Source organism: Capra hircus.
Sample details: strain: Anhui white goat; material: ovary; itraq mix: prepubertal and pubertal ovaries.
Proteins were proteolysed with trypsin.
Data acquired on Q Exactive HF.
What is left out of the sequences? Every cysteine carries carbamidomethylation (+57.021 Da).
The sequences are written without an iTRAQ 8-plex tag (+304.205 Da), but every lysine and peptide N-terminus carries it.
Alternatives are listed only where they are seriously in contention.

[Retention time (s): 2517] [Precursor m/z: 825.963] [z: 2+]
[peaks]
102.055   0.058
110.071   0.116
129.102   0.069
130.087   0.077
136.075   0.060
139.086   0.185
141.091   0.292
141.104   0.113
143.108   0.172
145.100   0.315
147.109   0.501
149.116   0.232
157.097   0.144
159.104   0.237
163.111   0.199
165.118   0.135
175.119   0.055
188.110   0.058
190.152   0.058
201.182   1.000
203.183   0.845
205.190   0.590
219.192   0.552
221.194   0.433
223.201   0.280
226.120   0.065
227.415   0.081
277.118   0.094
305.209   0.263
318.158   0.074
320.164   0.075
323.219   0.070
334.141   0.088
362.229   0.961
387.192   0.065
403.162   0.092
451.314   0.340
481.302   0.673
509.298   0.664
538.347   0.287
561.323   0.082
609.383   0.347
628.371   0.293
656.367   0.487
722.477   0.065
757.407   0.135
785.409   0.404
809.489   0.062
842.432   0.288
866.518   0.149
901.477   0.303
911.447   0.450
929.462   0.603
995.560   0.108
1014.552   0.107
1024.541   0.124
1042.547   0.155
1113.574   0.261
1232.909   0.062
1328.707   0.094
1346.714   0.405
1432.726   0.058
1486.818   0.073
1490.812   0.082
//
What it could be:
#1 GFFEGSIASK [99%]
Theoretical neutral mass: 1649.9238 Da
Explained intensity: 45%
Cleavages seen: 9 of 9
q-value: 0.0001
Stretches of unproven order: none
Peak labels:
y1	451.314
y2	538.347
y3	609.383
y5	809.489
y6	866.518
y7	995.560
b1	362.229
b2	509.298
b3	656.367
b4	785.409
b5	842.432
b6	929.462
b7	1042.547
b8	1113.574
b6-H2O	911.447
b7-H2O	1024.541
a2	481.302
a3	628.371
a7	1014.552
FE internal	277.118
immonium E	102.055
whole tag	305.209